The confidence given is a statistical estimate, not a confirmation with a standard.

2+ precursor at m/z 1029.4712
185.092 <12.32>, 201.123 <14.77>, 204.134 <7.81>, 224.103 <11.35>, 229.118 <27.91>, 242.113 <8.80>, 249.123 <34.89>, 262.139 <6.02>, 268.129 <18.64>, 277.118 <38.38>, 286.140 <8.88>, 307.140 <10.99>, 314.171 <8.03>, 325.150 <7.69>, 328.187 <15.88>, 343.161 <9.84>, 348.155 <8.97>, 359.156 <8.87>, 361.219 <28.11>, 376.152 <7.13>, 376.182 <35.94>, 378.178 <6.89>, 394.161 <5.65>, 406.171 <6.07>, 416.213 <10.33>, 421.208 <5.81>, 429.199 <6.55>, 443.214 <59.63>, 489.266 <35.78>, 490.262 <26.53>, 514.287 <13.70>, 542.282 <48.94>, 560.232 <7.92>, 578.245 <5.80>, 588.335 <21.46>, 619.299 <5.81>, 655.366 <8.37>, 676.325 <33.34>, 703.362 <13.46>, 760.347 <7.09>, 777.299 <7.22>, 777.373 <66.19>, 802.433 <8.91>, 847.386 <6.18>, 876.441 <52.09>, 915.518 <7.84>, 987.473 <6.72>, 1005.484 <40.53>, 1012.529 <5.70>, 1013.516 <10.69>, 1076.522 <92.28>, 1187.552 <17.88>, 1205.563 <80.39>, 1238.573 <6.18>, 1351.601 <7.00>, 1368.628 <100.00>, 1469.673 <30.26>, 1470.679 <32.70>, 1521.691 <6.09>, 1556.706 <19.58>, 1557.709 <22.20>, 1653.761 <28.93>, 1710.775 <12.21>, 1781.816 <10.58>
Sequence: FEAGPSTYEAEVTGEESVR [0.99]
PTMs: none; Elemental formula: C88H132N22O35; Calculated monoisotopic mass: 2056.9225 Da; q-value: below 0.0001; Measured neutral mass: 2056.928 Da; Order taken from the database: F1-E2, S17-R19
Annotation:
185.09,internal-PS
201.12,internal-VT
224.10,internal-GPS-H2O
229.12,internal-EV
242.11,internal-GPS
249.12,a2
268.13,internal-PST-H2O
277.12,b2
286.14,internal-PST
343.16,internal-GPST
348.16,b3
361.22,y3
376.15,internal-TYE-H2O
394.16,internal-TYE
429.20,internal-EAEV
490.26,y4
578.25,internal-PSTYE
619.30,y5
676.33,y6
760.35,y7-NH3
777.37,y7
847.39,y16-NH3(2+)
876.44,y8
987.47,y9-H2O
1005.48,y9
1076.52,y10
1187.55,y11-H2O
1205.56,y11
1351.60,y12-NH3
1368.63,y12
1469.67,y13
1470.68,y13 isotope
1556.71,y14
1557.71,y14 isotope
1653.76,y15
1710.78,y16
1781.82,y17

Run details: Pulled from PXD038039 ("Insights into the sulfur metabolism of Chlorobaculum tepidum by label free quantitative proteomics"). The sample was taken from Chlorobaculum tepidum TLS. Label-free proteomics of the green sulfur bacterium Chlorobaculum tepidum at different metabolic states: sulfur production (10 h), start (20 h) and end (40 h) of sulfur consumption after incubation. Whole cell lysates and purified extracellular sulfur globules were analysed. Recorded for this sample: material: whole cell lysate; time: 20 hours post incubation. Protein digestion was performed with trypsin. Ions fragmented via HCD.